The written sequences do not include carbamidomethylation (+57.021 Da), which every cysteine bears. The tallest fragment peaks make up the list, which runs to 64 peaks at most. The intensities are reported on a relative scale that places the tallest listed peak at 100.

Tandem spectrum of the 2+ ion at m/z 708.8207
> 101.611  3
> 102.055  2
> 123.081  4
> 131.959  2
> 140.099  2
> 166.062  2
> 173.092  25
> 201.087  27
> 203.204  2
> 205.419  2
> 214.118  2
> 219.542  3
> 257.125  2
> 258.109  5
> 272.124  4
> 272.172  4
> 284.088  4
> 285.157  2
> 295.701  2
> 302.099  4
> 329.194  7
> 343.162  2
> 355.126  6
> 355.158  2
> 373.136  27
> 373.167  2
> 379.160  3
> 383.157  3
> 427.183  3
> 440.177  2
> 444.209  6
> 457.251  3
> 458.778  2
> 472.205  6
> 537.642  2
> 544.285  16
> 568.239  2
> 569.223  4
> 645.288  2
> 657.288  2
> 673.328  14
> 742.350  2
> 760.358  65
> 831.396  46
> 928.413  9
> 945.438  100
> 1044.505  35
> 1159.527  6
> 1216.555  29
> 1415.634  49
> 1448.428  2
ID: AEGDVNASESQGPR (near certain, 99%)
Modified residues: none
Molecular formula: C55H89N19O25
Calculated mass: 1415.6277 Da
Mass error: -0.6 ppm
Matched intensity: 82%
Residues the ladder does not order: A1-E2, P13-R14
Peak identities:
102.055 → Imm-E
173.092 → a2
201.087 → b2
214.118 → internal VN
258.109 → b3
272.124 → internal GDV
272.172 → y2
284.088 → internal EGD-H2O
285.157 → internal VNA
302.099 → internal EGD
329.194 → y3
355.126 → b4-H2O
373.136 → b4
444.209 → a5
457.251 → y4
472.205 → b5
544.285 → y5
568.239 → b6-H2O
569.223 → b6-NH3
657.288 → b7
673.328 → y6
742.350 → y7-H2O
760.358 → y7
831.396 → y8
928.413 → y9-NH3
945.438 → y9
1044.505 → y10
1159.527 → y11
1216.555 → y12

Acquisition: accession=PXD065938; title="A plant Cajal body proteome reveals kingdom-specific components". Biological source: Nicotiana benthamiana. Recorded for this sample: material: leaf nuclear fractions and isolated Cajal bodies; extract: fluorescence-activated sorted nuclei and particles, crosslink reversed; method: label-free, Orbitrap Exploris 480, top20 HCD; pooled peak list. The peptides come from proteins digested with trypsin. Fragment m/z values are singly charged equivalents where a charge could be assigned, and as recorded otherwise.